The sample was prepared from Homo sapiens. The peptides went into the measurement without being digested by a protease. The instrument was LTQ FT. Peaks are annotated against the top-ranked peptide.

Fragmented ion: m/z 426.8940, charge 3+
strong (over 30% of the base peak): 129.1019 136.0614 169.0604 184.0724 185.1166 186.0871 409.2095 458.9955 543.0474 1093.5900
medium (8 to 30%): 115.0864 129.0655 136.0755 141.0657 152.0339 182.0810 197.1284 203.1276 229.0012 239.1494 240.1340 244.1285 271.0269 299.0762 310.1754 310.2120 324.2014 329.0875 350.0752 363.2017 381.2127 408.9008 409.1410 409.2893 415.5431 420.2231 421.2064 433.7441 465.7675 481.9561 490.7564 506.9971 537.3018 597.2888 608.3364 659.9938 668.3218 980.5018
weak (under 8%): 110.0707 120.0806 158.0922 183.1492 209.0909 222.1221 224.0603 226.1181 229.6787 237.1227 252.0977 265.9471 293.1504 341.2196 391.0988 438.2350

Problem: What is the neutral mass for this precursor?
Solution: 1277.660 Da; that is (m/z − 1.00728) times 3.

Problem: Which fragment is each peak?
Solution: 182.0810 y1; 310.1754 y2; 438.2350 y3; 537.3018 y4; 608.3364 y5; 980.5018 y8; 490.7564 y8²⁺; 1093.5900 y9; 186.0871 b2; 293.1504 y2-NH3; 420.2231 y3-H2O; 421.2064 y3-NH3; 169.0604 b2-NH3; 158.0922 a2; 136.0755 Imm-Y

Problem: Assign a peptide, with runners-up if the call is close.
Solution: GQIDKEAVQKY - high

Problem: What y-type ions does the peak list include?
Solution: y1, y2, y3, y4, y5, y8 and y9.

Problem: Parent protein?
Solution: ATP-dependent 6-phosphofructokinase, platelet type (PFKP, Q01813), residues 152 to 162.